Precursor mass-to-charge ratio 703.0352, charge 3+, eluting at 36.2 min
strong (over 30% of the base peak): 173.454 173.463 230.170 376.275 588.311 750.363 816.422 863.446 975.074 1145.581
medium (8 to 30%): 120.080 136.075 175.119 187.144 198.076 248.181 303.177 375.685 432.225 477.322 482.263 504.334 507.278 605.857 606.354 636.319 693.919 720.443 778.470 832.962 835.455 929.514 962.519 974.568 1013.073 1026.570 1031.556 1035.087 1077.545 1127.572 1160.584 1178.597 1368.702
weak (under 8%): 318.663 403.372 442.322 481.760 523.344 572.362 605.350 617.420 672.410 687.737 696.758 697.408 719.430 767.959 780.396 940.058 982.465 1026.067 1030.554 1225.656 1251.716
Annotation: y_1 175.119, y_2 303.177, y_3 432.225, y_5 588.311, y_7 816.422, y_8 929.514, y_9 1030.554, y_10 1145.581, b_2 507.278, b_3 636.319, b_4 750.363, b_5 863.446, b_6 962.519, b_7 1077.545, b_8 1178.597, y_10-H2O 1127.572, b_8-H2O 1160.584, a_5 835.455, imm(Y) 136.075, tag ion 230.170
Best candidate: [TMT6plex]-NYENLVDTLLDGVEQR 99%
Elemental formula: C88[13C]4H148N23[15N]O32
Calculated mass: 2106.0796 Da
Explained intensity: 51%
Bonds covered: 12 of 15
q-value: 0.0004
From protein: Proteasome activator complex subunit 4 (PSME4, Q14997)
Observed mass: 2106.084 Da
Residues whose order the peaks leave open: N1-Y2, L10-D11, G12-V13

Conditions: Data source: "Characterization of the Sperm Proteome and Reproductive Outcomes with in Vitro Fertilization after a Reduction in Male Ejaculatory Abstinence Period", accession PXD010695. Organism(s): Homo sapiens. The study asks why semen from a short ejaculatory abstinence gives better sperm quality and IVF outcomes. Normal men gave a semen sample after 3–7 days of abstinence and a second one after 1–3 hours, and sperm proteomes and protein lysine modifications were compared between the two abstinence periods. Recorded for this sample: material: sperm from semen; clinical group: normal. Enzyme: trypsin. Spectra were recorded on Orbitrap Fusion using HCD fragmentation.